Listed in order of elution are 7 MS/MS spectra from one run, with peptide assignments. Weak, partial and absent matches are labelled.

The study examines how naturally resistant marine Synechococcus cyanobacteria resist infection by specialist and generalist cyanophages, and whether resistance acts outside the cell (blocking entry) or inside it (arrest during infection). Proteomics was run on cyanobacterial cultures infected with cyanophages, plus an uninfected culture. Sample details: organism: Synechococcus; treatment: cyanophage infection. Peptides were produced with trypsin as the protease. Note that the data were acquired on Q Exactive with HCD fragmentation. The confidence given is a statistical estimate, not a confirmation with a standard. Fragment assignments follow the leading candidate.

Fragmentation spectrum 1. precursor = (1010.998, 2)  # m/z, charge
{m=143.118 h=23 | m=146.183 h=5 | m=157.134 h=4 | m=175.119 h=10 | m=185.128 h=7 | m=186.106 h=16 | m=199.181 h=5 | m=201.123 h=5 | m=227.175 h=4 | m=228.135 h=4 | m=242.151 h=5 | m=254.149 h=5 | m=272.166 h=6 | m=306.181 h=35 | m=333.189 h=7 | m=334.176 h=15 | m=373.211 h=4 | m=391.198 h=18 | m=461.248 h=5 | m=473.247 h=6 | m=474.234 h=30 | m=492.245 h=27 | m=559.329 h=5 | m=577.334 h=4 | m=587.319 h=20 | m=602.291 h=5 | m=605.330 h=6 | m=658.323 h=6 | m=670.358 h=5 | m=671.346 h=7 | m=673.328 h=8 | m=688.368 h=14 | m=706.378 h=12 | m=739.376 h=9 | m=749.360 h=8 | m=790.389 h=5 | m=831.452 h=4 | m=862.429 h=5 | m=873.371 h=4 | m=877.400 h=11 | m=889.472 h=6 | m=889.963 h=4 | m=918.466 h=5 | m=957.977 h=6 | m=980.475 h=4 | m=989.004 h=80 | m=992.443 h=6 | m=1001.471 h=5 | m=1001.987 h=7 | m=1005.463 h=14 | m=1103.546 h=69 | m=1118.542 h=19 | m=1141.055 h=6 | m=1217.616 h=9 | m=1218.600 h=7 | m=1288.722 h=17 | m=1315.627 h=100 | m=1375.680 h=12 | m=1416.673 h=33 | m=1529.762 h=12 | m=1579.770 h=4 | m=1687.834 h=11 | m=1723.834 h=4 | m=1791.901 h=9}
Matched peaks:
y1 +R	175.119
y4 +NSP	473.247
y5 +E	602.291
y6 +F	749.360
y10	1103.546
y12 +PD	1315.627
y12++	658.323
y13 +T	1416.673
y14 +L	1529.762
y16 +GT	1687.834
b2 +[+57.0215]-LY	334.176
b3 +G	391.198
b4 +T	492.245
b5 +L	605.330
b6 +T	706.378
b8 +PD	918.466
b4-H2O	474.234
b5-H2O	587.319
b6-H2O	688.368
a1	143.118
a2	306.181
a5	577.334
int SI	201.123
int GTLT	373.211
Likeliest peptide: [+57.0215]-LYGTLTPDPGSIFENSPR
Match confidence: favoured
Other contenders: none found

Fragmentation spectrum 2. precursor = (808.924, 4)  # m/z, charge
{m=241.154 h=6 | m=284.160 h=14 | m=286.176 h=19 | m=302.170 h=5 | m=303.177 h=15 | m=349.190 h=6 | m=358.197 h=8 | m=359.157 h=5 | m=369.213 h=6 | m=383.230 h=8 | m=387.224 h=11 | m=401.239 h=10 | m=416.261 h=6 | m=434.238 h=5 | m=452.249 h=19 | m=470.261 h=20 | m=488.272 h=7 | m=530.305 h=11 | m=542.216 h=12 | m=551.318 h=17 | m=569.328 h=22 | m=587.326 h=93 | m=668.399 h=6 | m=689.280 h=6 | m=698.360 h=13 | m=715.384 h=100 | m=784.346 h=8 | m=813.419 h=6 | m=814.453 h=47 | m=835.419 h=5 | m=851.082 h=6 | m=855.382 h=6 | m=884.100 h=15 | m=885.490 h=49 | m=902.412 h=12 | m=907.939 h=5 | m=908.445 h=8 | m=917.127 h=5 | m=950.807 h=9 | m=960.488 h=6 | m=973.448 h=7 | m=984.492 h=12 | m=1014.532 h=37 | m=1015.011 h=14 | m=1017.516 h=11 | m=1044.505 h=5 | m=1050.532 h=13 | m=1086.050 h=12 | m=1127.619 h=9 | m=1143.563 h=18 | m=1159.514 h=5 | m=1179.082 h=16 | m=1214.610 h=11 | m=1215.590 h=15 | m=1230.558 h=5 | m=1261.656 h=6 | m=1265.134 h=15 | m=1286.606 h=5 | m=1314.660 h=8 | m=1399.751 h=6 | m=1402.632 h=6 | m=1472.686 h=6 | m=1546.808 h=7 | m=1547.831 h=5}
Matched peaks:
y2 +QR	303.177
y3 +I	416.261
y4 +N	530.305
y5 +G	587.326
y6 +Q	715.384
y6++	358.197
y7 +V	814.453
y8 +A	885.490
y9 +E	1014.532
y10 +L	1127.619
b3 +SVV	286.176
b4 +T	387.224
b5 +T	488.272
b15	1399.751
y6-NH3	698.360
b4-H2O	369.213
b5-H2O	470.261
b6-H2O	569.328
b7-H2O	668.399
int VTT-H2O	284.160
int VTT	302.170
int TAAD	359.157
int VVTT	401.239
Likeliest peptide: SVVTTVVTAADAAGRFLSQNDLEAVQGNIQR isolated at M+2
Match confidence: uncertain
Other contenders: SVVTTVVTAADAAGRFLSQN[+0.9840]DLEAVQGNIQR isolated at M+1, outside chance; SVVTTVVTAADAAGRFLSQ[+0.9840]NDLEAVQGNIQR isolated at M+1, outside chance

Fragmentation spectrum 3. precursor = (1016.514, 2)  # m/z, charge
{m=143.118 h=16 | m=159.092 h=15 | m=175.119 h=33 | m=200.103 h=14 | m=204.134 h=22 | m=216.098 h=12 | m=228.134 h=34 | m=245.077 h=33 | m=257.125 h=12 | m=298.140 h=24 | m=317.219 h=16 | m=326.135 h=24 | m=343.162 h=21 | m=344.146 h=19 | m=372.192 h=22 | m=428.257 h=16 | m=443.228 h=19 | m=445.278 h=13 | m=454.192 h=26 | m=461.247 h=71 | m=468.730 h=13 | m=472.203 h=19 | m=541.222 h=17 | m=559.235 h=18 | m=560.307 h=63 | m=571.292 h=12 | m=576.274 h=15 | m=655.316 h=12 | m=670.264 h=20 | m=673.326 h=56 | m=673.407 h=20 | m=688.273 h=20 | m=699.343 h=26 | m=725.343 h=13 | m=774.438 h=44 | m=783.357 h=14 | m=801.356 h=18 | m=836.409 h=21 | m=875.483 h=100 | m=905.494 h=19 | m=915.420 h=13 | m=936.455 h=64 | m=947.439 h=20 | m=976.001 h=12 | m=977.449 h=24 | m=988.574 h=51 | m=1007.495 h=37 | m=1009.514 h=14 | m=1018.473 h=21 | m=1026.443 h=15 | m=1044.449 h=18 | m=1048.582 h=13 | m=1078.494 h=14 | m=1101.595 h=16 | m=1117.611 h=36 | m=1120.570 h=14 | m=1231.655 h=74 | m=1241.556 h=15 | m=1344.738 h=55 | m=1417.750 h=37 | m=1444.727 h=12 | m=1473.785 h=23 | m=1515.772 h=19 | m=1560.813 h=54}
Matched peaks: none
Likeliest peptide: unknown

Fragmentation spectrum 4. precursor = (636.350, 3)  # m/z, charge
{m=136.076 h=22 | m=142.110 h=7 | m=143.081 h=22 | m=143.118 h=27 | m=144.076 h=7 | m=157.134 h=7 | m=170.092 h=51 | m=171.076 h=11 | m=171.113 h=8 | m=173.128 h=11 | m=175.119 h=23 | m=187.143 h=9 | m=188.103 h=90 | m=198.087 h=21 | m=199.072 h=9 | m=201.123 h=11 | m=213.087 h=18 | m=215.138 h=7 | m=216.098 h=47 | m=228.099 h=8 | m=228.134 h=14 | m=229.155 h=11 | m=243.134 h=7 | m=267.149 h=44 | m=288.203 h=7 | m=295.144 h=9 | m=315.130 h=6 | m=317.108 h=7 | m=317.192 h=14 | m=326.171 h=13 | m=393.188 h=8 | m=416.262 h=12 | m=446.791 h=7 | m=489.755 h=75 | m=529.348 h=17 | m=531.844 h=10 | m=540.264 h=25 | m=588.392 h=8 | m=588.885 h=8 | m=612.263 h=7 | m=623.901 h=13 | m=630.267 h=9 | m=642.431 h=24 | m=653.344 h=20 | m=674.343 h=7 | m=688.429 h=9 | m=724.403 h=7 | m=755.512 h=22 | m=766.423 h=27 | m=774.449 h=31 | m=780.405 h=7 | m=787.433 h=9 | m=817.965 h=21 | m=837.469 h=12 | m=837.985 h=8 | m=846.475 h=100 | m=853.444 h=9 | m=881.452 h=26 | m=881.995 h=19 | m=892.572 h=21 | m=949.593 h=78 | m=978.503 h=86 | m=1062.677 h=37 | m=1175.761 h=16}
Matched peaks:
y1 +R	175.119
y3 +AA	317.192
y4 +V	416.262
y5 +L	529.348
y6 +L	642.431
y7 +L	755.512
y8 +H	892.572
y8++	446.791
y9 +G	949.593
y10 +L	1062.677
y10++	531.844
y11 +L	1175.761
y12++ +A	623.901
y13++ +E	688.429
y15++ +GD	774.449
y16++ +S	817.965
y17++ +G	846.475
y18++ +A	881.995
b2 +[+57.0215]-SA	216.098
y17-H2O++	837.469
b2-H2O	198.087
a2	188.103
int AA	143.081
int LG-CO	143.118
int LG	171.113
int GSGD	317.108
Likeliest peptide: [+57.0215]-SAGSGDEALLGHLLLVAAR
Match confidence: probable
Other contenders: none found

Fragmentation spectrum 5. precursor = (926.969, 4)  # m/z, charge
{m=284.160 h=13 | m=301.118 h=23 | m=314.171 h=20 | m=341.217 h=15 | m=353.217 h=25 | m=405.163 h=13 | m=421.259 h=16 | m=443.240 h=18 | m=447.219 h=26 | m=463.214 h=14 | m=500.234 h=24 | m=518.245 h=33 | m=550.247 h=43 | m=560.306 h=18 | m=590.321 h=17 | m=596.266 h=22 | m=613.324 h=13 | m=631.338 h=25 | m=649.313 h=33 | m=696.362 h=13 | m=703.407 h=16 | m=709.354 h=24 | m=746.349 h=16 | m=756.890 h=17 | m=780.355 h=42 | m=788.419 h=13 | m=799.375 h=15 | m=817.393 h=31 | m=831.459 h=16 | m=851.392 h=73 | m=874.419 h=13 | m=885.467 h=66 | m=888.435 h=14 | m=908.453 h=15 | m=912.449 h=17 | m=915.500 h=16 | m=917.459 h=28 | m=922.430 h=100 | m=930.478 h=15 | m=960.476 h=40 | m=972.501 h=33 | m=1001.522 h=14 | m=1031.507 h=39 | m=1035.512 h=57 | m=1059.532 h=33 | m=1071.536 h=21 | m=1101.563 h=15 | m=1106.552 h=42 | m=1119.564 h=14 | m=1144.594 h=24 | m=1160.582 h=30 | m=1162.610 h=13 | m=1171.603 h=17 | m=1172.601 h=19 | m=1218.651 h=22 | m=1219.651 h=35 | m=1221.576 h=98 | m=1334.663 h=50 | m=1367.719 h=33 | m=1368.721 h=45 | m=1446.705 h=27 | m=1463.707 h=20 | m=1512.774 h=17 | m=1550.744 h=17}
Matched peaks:
y5	560.306
y7 +EV	788.419
y8 +P	885.467
y8++	443.240
y9 +S	972.501
y10 +S	1059.532
y11 +T	1160.582
y14 +GTQ	1446.705
y20++	1071.536
b3 +LAE	314.171
b5 +LY	590.321
b6 +L	703.407
b11	1119.564
y28-NH3++	1463.707
b11-H2O	1101.563
int NLI	341.217
int PEENLI	696.362
Likeliest peptide: LAELYLGSQGSILDTPEENLIGTQTSSPEVDNLAK isolated at M+2
Match confidence: favoured
Other contenders: LAELYLGSQGSILDTPEEN[+0.9840]LIGTQTSSPEVDNLAK isolated at M+1, outside chance

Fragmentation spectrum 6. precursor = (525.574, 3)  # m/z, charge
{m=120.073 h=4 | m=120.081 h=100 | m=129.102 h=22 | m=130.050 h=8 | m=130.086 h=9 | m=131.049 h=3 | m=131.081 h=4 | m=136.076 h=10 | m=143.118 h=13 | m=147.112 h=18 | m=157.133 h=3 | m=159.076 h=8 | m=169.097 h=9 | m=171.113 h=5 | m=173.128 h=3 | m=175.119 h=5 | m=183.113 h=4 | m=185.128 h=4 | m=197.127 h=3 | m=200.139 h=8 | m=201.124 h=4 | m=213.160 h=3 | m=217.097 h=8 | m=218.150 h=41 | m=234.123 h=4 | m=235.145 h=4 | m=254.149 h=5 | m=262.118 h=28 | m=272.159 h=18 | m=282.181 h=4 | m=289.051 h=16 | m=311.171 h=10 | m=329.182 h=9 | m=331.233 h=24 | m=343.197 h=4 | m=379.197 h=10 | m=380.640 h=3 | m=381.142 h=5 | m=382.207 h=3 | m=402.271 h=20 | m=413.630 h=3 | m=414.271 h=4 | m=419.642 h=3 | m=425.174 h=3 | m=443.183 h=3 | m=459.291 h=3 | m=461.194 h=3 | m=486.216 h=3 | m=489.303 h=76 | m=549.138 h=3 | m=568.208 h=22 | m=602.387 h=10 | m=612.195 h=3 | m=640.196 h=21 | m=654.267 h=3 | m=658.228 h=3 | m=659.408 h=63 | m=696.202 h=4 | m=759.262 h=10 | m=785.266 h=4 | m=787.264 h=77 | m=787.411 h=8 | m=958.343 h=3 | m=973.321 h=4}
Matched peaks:
y1 +K	147.112
y2 +A	218.150
y3 +L	331.233
y4 +A	402.271
y5 +S	489.303
y6 +L	602.387
y7 +G	659.408
b2 +FN	262.118
b5 +IPD[+52.9115]	640.196
b6 +F	787.264
b8 +EG	973.321
y1-H2O	129.102
y1-NH3	130.086
y2-H2O	200.139
y2-NH3	201.124
a2	234.123
a5	612.195
a6	759.262
int SA-CO	131.081
int GL-CO	143.118
int AL-CO	157.133
int SA	159.076
int GL	171.113
int AL	185.128
int LSA-H2O	254.149
int LSA	272.159
int GLSA	329.182
int SALA	343.197
imm(F)	120.081
Likeliest peptide: FNIPDFEGLSALAK + an iron(III) ion in place of three protons (+52.911 Da) (site open)
Match confidence: probable
Other contenders: none found

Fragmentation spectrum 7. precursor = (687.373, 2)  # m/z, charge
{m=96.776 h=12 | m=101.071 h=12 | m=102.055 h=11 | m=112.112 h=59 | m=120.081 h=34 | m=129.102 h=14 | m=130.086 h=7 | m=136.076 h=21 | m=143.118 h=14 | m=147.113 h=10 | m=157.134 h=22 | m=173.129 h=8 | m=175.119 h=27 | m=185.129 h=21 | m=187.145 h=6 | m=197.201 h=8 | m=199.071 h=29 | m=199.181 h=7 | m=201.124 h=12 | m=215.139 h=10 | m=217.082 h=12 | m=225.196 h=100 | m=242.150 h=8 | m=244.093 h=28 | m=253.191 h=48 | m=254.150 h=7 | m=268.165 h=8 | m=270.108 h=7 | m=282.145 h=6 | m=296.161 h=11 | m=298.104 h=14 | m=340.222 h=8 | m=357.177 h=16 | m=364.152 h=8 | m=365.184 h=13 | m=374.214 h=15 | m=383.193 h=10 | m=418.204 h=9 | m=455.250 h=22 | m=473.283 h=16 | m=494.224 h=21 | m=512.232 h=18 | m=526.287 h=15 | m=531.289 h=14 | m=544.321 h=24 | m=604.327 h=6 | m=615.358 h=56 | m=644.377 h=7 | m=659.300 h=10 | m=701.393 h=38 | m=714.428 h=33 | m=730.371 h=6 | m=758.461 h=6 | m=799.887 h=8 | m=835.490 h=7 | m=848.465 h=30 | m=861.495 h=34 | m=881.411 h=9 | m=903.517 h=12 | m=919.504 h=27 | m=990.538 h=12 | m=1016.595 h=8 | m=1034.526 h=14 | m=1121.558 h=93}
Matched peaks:
y1 +R	175.119
y3 +NE	418.204
y4 +I	531.289
y5 +L	644.377
y6 +G	701.393
y7 +F	848.465
y8 +A	919.504
y9 +D	1034.526
y10 +S	1121.558
b2 +[+26.0157]-IL	253.191
b3 +S	340.222
b4 +D	455.250
b5 +A	526.287
b7 +FG	730.371
a1	112.112
a2	225.196
int LS-CO	173.129
int LS	201.124
int NE	244.093
int INE	357.177
imm(E)	102.055
imm(F)	120.081
Likeliest peptide: [+26.0157]-ILSDAFGLINER
Match confidence: probable
Other contenders: none found